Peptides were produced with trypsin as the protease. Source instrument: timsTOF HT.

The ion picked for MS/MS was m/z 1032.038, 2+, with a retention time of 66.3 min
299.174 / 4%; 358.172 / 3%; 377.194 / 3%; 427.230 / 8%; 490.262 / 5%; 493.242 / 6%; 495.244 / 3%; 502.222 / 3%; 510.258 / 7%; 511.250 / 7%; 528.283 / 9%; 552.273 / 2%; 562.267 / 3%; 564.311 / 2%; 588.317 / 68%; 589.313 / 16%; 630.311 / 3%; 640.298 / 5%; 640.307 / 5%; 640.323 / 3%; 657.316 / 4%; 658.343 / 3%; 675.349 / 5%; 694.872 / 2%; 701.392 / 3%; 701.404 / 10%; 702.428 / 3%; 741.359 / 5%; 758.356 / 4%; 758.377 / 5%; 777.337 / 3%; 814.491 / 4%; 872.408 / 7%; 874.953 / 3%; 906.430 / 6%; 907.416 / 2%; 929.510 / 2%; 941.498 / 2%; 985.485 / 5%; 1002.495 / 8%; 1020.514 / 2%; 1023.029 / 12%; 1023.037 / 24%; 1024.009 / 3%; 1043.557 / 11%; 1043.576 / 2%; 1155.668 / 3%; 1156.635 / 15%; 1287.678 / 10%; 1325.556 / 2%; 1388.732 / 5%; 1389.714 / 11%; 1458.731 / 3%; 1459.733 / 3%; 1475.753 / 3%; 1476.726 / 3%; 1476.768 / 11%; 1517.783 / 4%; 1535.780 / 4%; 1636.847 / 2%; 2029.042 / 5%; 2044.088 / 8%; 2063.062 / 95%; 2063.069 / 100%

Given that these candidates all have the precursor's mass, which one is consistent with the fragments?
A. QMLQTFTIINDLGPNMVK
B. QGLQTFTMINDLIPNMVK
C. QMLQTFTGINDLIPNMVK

Answer: B, QGLQTFTMINDLIPNMVK.

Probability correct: 0.99
Fragment assignments:
299.174: b3
427.230: b4
510.258: b5-H2O
511.250: b5-NH3
528.283: b5
588.317: y5
675.349: b6
694.872: y12²⁺
701.404: y6
758.377: b7-H2O
814.491: y7
929.510: y8
1002.495: b9-H2O
1020.514: b9
1023.029: precursor-H2O²⁺
1043.557: y9
1156.635: y10
1287.678: y11
1388.732: y12
1458.731: b13-NH3
1459.733: b13-NH3 13C
1475.753: b13
1517.783: y13-H2O
1535.780: y13
1636.847: y14
2063.069: precursor